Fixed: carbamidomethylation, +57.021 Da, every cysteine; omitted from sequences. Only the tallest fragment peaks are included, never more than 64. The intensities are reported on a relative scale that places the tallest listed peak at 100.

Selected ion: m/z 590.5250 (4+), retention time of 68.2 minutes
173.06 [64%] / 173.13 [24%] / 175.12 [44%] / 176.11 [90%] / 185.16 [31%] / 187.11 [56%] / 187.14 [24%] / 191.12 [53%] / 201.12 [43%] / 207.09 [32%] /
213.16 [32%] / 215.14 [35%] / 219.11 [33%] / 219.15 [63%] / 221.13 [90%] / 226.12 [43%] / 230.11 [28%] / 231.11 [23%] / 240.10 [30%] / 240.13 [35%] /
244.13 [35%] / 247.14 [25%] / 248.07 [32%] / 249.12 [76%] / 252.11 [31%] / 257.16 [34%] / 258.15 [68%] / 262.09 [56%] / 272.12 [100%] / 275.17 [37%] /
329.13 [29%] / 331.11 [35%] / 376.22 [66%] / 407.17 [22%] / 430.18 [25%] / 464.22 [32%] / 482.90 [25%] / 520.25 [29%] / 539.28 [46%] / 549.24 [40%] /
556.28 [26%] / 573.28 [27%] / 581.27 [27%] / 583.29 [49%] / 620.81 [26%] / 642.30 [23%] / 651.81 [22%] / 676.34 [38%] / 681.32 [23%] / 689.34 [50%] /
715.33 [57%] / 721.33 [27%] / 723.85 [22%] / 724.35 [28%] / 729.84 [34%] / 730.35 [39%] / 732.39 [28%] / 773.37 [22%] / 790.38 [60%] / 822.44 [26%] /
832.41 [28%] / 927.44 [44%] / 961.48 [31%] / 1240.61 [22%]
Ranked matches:
  GNVFSCSVMHEALHNHYTQK, 90%
Molecular formula: C101H151N31O31S2
Theoretical neutral mass: 2358.0634 Da
Intensity explained: 24%
Backbone bonds with an ion: 9 of 19
Observed mass: 2358.071 Da
Termini: one end was not made by the enzyme
Order not fixed by the main ion series: G1-M9, A12-L13, Q19-K20
Peak labels: [(258.15, "y2-NH3+"), (376.22, "y3+"), (790.38, "y6+"), (689.34, "y11++"), (539.28, "y4+"), (927.44, "y7+"), (226.12, "y5+++"), (676.34, "y5+"), (275.17, "y2+"), (257.16, "y2-H2O+"), (464.22, "y7++"), (556.28, "y9++"), (620.81, "y10++"), (1240.61, "y10+")]

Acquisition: Species listed for the study: Caenorhabditis elegans and Homo sapiens. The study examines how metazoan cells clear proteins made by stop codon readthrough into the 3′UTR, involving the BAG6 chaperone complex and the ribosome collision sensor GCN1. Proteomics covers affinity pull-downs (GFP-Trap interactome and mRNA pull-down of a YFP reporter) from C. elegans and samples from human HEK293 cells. Proteolysis was carried out with trypsin. MS/MS on Q Exactive HF, fragmentation by HCD.